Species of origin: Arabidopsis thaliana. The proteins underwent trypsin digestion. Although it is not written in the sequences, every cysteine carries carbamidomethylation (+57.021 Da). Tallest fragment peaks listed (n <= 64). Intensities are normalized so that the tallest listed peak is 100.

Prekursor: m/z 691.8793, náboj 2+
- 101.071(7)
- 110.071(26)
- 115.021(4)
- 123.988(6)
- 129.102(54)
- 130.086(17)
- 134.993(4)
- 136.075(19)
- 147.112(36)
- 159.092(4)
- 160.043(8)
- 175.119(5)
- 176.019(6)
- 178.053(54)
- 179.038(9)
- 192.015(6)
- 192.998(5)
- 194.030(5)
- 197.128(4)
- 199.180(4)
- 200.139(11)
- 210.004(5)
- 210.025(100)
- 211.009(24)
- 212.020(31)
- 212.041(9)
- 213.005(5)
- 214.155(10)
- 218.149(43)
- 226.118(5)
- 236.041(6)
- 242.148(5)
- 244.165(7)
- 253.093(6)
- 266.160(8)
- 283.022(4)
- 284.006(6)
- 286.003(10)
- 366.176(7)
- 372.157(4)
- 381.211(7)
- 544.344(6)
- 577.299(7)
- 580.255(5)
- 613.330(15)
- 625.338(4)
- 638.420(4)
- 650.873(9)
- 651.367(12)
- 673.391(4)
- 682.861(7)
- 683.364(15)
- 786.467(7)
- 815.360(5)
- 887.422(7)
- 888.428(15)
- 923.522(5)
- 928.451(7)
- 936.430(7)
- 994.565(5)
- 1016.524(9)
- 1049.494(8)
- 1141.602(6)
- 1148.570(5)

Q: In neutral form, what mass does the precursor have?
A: 1381.744 Da = 2 × (m/z − 1.00728).

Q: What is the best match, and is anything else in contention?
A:
  QLM(ox)AHLENLVAK (99%)

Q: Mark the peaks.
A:
mz,ion
101.071,a1
110.071,immonium H
129.102,y1-H2O
130.086,y1-NH3
147.112,y1
200.139,y2-H2O
214.155,a2
218.149,y2
242.148,b2
372.157,b3-NH3
544.344,y5
580.255,b5-NH3
673.391,y6
682.861,parent-H2O 2+
683.364,parent-NH3 2+
786.467,y7
923.522,y8
936.430,b8-NH3
994.565,y9
1049.494,b9-NH3
1141.602,y10
1148.570,b10-NH3